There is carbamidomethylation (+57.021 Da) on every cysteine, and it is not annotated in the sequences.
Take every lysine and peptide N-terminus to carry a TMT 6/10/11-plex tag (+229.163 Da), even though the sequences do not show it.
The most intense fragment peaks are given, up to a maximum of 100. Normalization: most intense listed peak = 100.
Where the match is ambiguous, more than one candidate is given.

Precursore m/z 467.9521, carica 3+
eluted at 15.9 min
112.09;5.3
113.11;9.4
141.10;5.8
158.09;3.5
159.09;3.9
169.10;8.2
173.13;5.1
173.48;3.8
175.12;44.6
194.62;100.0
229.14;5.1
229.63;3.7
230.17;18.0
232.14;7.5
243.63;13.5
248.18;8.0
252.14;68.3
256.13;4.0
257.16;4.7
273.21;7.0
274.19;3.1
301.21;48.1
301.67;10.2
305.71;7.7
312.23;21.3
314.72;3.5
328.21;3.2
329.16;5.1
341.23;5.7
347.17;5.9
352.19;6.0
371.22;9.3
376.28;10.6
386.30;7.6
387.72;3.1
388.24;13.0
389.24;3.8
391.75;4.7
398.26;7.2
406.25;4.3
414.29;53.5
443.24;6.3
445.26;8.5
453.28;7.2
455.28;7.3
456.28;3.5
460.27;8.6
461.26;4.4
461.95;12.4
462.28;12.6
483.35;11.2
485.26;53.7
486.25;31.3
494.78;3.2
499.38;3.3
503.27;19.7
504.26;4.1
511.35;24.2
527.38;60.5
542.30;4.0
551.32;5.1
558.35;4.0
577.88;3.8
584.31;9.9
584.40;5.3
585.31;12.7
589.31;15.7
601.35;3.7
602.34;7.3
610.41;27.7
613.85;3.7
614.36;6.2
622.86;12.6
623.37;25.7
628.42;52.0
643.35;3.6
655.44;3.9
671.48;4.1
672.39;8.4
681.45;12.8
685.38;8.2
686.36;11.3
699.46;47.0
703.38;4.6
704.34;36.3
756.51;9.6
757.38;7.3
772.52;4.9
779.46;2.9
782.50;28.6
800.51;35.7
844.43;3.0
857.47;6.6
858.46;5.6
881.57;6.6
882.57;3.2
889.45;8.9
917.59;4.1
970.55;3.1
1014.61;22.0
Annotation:
175.12 y1
388.24 y3
194.62 y3++
503.27 y4
252.14 y4++
602.34 y5
301.67 y5++
703.38 y6
352.19 y6++
387.72 y7++
494.78 y9++
551.32 y10++
301.21 b1
414.29 b2
527.38 b3
628.42 b4
699.46 b5
800.51 b6
1014.61 b8
614.36 b10++
158.09 y1-NH3
371.22 y3-NH3
485.26 y4-H2O
486.25 y4-NH3
243.63 y4-NH3++
585.31 y5-NH3
685.38 y6-H2O
686.36 y6-NH3
857.47 y8-H2O
610.41 b4-H2O
681.45 b5-H2O
782.50 b6-H2O
881.57 b7-H2O
273.21 a1
386.30 a2
499.38 a3
772.52 a6
461.95 precursor-H2O+++
329.16 internal N[+0.9840]GR
112.09 Imm-R-NH3
230.17 cleaved tag
462.28 precursor-H2O+++ 13C
Proposed sequence: AILTATVN[+0.9840]GRR - high
Modifications: deamidation on N8 | Monoisotopic mass: 1400.8303 Da | Cleavages seen: 9 of 10 | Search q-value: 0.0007 | Source protein: Pherophorin domain-containing protein (CHLRE_17g696700v5, A0A2K3CNM5) | Residues: 101-111 | Observed mass: 1400.834 Da | Order not shown by the fragments: G9-R10

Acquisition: Organism(s): Chlamydomonas reinhardtii. Conditions of this sample: material: extracellular vesicles from culture medium. The protease here was trypsin. Instrument: Orbitrap Fusion (fragmentation by HCD).